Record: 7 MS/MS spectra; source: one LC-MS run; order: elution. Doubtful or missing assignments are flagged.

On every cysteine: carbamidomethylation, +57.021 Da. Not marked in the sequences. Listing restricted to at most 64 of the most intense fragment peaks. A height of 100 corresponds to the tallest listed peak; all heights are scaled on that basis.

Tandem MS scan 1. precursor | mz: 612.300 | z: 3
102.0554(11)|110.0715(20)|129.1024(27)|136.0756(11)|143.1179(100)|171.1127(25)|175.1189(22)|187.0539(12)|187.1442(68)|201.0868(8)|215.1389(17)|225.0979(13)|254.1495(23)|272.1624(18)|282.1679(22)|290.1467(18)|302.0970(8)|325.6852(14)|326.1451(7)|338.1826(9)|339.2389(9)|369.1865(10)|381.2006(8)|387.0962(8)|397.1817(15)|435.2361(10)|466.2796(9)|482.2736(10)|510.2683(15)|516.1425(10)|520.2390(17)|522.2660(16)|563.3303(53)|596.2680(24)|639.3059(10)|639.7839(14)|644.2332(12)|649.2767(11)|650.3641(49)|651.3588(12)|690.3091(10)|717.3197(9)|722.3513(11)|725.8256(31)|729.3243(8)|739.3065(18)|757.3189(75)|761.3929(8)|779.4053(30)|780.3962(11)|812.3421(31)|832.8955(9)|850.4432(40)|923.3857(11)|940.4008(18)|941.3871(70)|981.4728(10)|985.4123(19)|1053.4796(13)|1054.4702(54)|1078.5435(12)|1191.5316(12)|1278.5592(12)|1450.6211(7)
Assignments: y1 +R = 175.12; y2 +N[+0.9840] = 290.15; y4 +TE = 520.24; y5 +E = 649.28; y6 +Y = 812.34; y7 +E = 941.39; y8 +I = 1054.47; y9 +H = 1191.53; y9(2+) = 596.27; y10 +S = 1278.56; y10(2+) = 639.78; y11(2+) +T = 690.31; y12(2+) +A = 725.83; y14(2+) +TI = 832.90; b2 +GI = 171.11; b3 +T = 272.16; y12-NH3(2+) = 717.32; b3-H2O = 254.15; a2 = 143.12; int. IT-CO = 187.14; int. IT = 215.14; int. SH = 225.10; int. TSH = 326.15; int. SHI = 338.18; int. ATSH = 397.18; Imm-E = 102.06; Imm-H = 110.07; Imm-Y = 136.08
First choice: GITIATSHIEYETEN[+0.9840]R [firm]
PTMs: deamidation on N15
Molecular formula: C78H123N21O30
Bond coverage: 13 of 15

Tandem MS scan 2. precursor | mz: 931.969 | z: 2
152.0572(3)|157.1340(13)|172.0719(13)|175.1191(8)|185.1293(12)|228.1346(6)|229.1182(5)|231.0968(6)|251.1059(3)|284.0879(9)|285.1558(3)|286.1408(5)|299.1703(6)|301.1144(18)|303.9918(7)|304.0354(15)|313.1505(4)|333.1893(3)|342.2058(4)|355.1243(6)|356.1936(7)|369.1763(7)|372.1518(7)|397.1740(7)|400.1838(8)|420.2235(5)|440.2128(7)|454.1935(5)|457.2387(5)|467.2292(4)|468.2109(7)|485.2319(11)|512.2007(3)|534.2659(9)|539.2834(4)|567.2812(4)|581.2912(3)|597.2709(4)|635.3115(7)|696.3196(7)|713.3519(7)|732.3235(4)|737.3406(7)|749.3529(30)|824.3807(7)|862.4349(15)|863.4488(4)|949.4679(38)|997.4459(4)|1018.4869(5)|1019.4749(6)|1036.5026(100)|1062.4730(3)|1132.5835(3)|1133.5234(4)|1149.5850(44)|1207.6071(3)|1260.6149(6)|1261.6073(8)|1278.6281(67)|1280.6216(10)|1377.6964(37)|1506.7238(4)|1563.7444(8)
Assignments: y1 +R = 175.12; y3 +SA = 333.19; y4 +S = 420.22; y5 +N = 534.27; y6 +T = 635.31; y7 +N = 749.35; y8 +I = 862.43; y9 +S = 949.47; y10 +S = 1036.50; y11 +I = 1149.59; y12 +E = 1278.63; y13 +V = 1377.70; y14 +E = 1506.72; y15 +G = 1563.74; b2 +AL = 185.13; b3 +N = 299.17; b4 +G = 356.19; b5 +E = 485.23; b7 +VE = 713.35; y7-NH3 = 732.32; y10-H2O = 1018.49; y10-NH3 = 1019.47; y12-H2O = 1260.61; y12-NH3 = 1261.61; b5-H2O = 467.23; b5-NH3 = 468.21; b6-NH3 = 567.28; b7-NH3 = 696.32; a2 = 157.13; a5 = 457.24; int. NG = 172.07; int. LN = 228.13; int. EV = 229.12; int. LNG = 285.16; int. GEV = 286.14; int. NGE = 301.11; int. NGEV = 400.18
First choice: ALNGEVEISSINTNSSAR via the M+1 peak [firm]
PTMs: none
Molecular formula: C75H128N24O31
Bond coverage: 15 of 17

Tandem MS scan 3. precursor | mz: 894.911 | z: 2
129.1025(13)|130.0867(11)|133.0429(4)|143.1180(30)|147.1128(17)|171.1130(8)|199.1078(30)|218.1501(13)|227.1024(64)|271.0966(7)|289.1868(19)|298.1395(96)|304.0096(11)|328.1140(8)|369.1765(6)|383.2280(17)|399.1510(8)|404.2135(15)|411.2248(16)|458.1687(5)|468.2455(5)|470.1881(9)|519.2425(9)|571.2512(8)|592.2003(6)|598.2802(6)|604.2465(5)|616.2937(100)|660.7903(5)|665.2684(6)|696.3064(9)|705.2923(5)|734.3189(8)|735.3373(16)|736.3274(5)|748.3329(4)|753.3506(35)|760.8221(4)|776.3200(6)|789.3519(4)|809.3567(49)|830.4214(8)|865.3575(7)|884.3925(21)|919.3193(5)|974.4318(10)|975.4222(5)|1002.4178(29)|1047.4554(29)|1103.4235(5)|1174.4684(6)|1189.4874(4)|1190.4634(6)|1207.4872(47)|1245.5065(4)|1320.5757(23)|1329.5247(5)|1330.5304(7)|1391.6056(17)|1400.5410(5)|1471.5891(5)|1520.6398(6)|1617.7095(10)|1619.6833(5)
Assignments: y1 +K = 147.11; y2 +A = 218.15; y3 +A = 289.19; y4 +D = 404.21; y5 +D = 519.24; y6 +P = 616.29; y7 +H = 753.35; y8 +M = 884.39; y9 +Y = 1047.46; y10 +C = 1207.49; y10(2+) = 604.25; y11 +L = 1320.58; y11(2+) = 660.79; y12 +A = 1391.61; y12(2+) = 696.31; y13 +E = 1520.64; y13(2+) = 760.82; y14 +P = 1617.71; y14(2+) = 809.36; b2 +AV = 171.11; b5 +PEA = 468.25; y1-H2O = 129.10; y1-NH3 = 130.09; y6-H2O = 598.28; y7-H2O = 735.34; y7-NH3 = 736.33; y10-H2O = 1189.49; y10-NH3 = 1190.46; a2 = 143.12; int. PE-CO = 199.11; int. PE = 227.10; int. PEA = 298.14; int. PDD = 328.11; int. PDDA = 399.15; int. PEAL = 411.22; int. PDDAA = 470.19; int. PEALC = 571.25; int. CYMH = 592.20; int. PEALCY = 734.32; Imm-C(cam) = 133.04
First choice: AVPEALCYMHPDDAAK via the M+1 peak [firm]
PTMs: only the fixed ones
Molecular formula: C77H118N20O25S2
Bond coverage: 14 of 15

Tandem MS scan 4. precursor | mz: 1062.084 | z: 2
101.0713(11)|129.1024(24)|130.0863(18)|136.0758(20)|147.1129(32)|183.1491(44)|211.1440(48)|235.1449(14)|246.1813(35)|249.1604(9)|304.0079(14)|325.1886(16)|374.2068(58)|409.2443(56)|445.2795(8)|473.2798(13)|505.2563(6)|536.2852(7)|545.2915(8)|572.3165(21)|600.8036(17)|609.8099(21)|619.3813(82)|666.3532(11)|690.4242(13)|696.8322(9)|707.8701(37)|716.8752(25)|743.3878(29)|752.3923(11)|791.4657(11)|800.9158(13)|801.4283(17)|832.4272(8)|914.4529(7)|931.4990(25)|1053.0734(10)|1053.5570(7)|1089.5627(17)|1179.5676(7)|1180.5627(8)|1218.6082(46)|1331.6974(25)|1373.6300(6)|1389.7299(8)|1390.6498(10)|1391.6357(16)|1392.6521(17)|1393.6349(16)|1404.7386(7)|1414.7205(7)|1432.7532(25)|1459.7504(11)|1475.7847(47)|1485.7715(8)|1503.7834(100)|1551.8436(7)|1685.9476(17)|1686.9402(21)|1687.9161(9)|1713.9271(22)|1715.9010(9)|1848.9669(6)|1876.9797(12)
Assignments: y1 +K = 147.11; y2 +V = 246.18; y3 +Y = 409.24; y5 +PI = 619.38; y6 +A = 690.42; y7 +T = 791.47; b6 = 572.32; b8 +PY = 832.43; b9 +V = 931.50; b11 +GT = 1089.56; b11(2+) = 545.29; b12 +E = 1218.61; b12(2+) = 609.81; b13 +I = 1331.70; b13(2+) = 666.35; b14 +T = 1432.75; b14(2+) = 716.88; b15 +A = 1503.78; b15(2+) = 752.39; b16(2+) +P = 800.92; b17 +I = 1713.93; b18 +Y = 1876.98; y1-H2O = 129.10; y1-NH3 = 130.09; b11-H2O(2+) = 536.29; b12-H2O(2+) = 600.80; b14-H2O = 1414.72; b14-H2O(2+) = 707.87; b15-H2O = 1485.77; b15-H2O(2+) = 743.39; a15 = 1475.78; parent-NH3(2+) = 1053.07; int. PI-CO = 183.15; int. PI = 211.14; int. PIY = 374.21; Imm-Y = 136.08
First choice: SASGLRPYVGTEITAPIYVK via the M+1 peak [firm]
PTMs: none
Molecular formula: C97H156N24O29
Bond coverage: 12 of 19

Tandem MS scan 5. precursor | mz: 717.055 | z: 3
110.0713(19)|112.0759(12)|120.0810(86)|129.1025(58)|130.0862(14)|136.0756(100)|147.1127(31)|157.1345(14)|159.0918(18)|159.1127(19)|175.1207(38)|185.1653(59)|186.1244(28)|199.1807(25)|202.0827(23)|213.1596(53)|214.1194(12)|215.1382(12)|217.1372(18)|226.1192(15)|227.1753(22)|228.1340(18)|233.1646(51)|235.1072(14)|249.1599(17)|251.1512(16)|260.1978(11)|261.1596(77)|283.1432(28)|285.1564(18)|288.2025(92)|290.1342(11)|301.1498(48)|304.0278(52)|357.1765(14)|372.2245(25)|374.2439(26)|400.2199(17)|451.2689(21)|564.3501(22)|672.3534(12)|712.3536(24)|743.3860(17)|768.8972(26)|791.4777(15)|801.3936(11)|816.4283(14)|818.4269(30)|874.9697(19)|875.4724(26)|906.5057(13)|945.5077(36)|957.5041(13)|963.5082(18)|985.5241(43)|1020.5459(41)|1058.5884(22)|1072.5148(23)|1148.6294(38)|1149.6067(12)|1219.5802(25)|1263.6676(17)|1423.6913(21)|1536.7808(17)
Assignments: y1 +R = 175.12; y2 +L = 288.20; y3 +Y = 451.27; y4 +L = 564.35; y6 +NI = 791.48; y7 +D = 906.51; y8 +N = 1020.55; y9 +K = 1148.63; y10 +D = 1263.67; y11 +C = 1423.69; y11(2+) = 712.35; y12 +L = 1536.78; y12(2+) = 768.90; y13(2+) +V = 818.43; y14(2+) +I = 874.97; b3 +VSN = 301.15; b4 +V = 400.22; b3-H2O = 283.14; a2 = 159.11; a4 = 372.22; Imm-Y = 136.08; y14(2+)+i = 875.47
First choice: VSNVIVLCDKNDNILYLR via the M+1 peak [firm]
PTMs: only the fixed ones
Molecular formula: C94H158N26O29S
Bond coverage: 14 of 17

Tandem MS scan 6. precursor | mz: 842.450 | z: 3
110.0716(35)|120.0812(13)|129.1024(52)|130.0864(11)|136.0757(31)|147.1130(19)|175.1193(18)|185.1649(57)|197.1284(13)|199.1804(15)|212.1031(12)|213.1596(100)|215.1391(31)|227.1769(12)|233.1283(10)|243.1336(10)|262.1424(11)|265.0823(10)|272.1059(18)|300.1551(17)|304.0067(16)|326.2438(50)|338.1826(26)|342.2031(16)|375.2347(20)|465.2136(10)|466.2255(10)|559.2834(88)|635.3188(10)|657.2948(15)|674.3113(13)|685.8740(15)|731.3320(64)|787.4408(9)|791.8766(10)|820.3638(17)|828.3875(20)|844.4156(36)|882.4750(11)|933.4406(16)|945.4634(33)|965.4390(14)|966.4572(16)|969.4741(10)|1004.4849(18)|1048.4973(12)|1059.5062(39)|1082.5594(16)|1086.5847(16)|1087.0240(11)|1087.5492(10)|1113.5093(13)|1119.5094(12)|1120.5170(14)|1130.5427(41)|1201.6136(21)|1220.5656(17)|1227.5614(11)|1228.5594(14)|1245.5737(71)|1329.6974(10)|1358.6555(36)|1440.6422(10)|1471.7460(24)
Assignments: y1 +R = 175.12; y7 = 787.44; y10 +GEL = 1086.58; y11 +D = 1201.61; y12 +K = 1329.70; b9 = 969.47; b10 +I = 1082.56; Imm-H = 110.07
First choice: SSISEHITNILKDGELQANSVIR via the M+1 peak [fair]

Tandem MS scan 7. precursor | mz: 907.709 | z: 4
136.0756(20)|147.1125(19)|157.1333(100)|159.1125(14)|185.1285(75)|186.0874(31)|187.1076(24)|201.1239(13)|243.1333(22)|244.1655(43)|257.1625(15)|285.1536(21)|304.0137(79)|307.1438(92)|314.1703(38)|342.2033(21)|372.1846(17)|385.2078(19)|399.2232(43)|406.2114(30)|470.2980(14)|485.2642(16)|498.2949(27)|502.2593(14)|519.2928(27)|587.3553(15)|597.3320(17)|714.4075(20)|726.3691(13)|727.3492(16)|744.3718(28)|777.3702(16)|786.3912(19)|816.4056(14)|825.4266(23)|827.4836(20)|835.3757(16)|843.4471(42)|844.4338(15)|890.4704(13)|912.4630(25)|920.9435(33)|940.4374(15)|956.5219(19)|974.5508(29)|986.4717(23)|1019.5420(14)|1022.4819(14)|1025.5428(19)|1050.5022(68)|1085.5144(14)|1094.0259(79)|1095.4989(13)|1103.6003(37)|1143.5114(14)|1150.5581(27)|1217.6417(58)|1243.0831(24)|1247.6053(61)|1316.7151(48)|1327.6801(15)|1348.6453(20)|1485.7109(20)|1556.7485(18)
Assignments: y1 +K = 147.11; y2 +C = 307.14; y3 +V = 406.21; y4 +L = 519.29; y6 +EE = 777.37; y7 +L = 890.47; y9 +ME = 1150.56; y10 +P = 1247.61; y11 +T = 1348.65; y12 +H = 1485.71; y13 +A = 1556.75; y16(2+) +GNL = 920.94; y17(2+) +M = 986.47; y19(2+) +GA = 1050.50; y20(2+) +S = 1094.03; y23(2+) +GQL = 1243.08; b2 +AL = 185.13; b3 +E = 314.17; b5 +ST = 502.26; b7 +LE = 744.37; b8 +V = 843.45; b9 +I = 956.52; y20-NH3(2+) = 1085.51; b6-H2O = 597.33; b7-H2O = 726.37; b8-H2O = 825.43; b10-H2O = 1025.54; a2 = 157.13; int. SV-CO = 159.11; int. GQ = 186.09; int. SV = 187.11; int. IS = 201.12; int. LE = 243.13; int. VGQ = 285.15; int. LEV = 342.20; int. LEEL = 485.26
First choice: ALESTLEVISVGQLSGAMGNLAHTPMELEELVCK via the M+1 peak [firm]
PTMs: only the fixed ones
Molecular formula: C155H260N40O53S3
Bond coverage: 22 of 33

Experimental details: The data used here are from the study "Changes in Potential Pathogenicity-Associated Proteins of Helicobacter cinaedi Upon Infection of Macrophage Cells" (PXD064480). The sample material stems from Helicobacter cinaedi CCUG 18818 = ATCC BAA-847. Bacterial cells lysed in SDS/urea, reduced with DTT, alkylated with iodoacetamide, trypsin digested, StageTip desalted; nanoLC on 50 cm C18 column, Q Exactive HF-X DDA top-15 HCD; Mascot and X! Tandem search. Protease used: trypsin.